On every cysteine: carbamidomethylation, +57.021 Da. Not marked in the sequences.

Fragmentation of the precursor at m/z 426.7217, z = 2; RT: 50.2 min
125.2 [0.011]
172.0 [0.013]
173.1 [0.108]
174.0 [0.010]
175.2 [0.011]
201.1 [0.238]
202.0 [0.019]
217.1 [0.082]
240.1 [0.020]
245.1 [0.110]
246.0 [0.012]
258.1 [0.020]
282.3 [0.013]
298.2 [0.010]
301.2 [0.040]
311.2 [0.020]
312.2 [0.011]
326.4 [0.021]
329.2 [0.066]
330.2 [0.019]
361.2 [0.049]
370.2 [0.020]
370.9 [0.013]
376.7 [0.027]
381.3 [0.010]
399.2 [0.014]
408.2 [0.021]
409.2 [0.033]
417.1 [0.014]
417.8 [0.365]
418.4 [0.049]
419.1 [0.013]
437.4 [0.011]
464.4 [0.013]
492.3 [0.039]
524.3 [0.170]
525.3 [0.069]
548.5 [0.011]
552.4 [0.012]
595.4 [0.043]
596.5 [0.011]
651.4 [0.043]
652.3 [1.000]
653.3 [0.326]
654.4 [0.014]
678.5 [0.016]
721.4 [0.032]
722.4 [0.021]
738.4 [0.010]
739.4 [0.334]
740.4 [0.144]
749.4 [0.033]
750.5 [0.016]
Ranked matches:
1. ISGAYWR (0.99)
Calculated monoisotopic mass: 851.4290 Da
Protein: Threonine--tRNA ligase (thrS, A0A7V9Z478)
Protein positions: 203-209
Taxon: Thermaerobacillus caldiproteolyticus
Peak assignments: {"173.1": "a2", "201.1": "b2", "240.1": "b3-H2O", "258.1": "b3", "301.2": "a4", "329.2": "b4", "361.2": "y2", "370.2": "y6++", "417.8": "precursor-H2O++", "492.3": "b5", "524.3": "y3", "525.3": "y3 M+1", "595.4": "y4", "596.5": "y4 M+1", "652.3": "y5", "653.3": "y5 M+1", "721.4": "y6-H2O", "739.4": "y6", "740.4": "y6 M+1"}

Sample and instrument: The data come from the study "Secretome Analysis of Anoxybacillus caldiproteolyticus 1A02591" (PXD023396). Species of origin: Thermaerobacillus caldiproteolyticus. Recorded for this sample: strain: 1A02591; material: culture supernatant (secretome); medium: casein medium (0.3% casein, 0.2% yeast extract, artificial seawater, pH 7.5); time: 12 h growth at 55°C; extract: TCA/acetone precipitated proteins, trypsin digest; genome: JAEILW000000000. Digestion enzyme: trypsin. MS2 spectra: CID, acquired on LTQ Orbitrap Elite. The fragment scans are low resolution (about ±0.5 m/z).